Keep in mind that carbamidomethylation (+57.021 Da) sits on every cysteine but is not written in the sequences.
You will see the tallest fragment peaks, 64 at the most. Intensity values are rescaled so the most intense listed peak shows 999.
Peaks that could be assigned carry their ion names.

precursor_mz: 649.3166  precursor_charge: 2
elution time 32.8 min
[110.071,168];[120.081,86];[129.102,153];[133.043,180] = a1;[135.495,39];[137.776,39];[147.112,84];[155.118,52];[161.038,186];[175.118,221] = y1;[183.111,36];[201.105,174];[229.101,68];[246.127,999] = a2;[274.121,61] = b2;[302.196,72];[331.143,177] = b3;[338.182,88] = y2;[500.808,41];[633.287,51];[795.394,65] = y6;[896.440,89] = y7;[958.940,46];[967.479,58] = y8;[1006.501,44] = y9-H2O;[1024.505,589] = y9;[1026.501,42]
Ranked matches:
1) CIGATTINEYR - near certain, 99%
Theoretical neutral mass: 1296.6132 Da
Precursor error: +4.2 ppm
Bond coverage: 6 of 10
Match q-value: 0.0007
From protein: Clp R domain-containing protein (PTTT1_LOCUS43589, A0A8J9SDY3)
Protein positions: 210-220
Species: Phaeodactylum tricornutum
Measured neutral mass: 1296.619 Da
Residues the ladder does not order: C1-I2, T6-E9

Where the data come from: The analysed material came from Phaeodactylum tricornutum. Recorded for this sample: strain: Pt1 CCMP2561; material: cells; time: 7 days. Protein digestion was performed with trypsin. The instrument was Q Exactive HF, and the fragmentation method was HCD.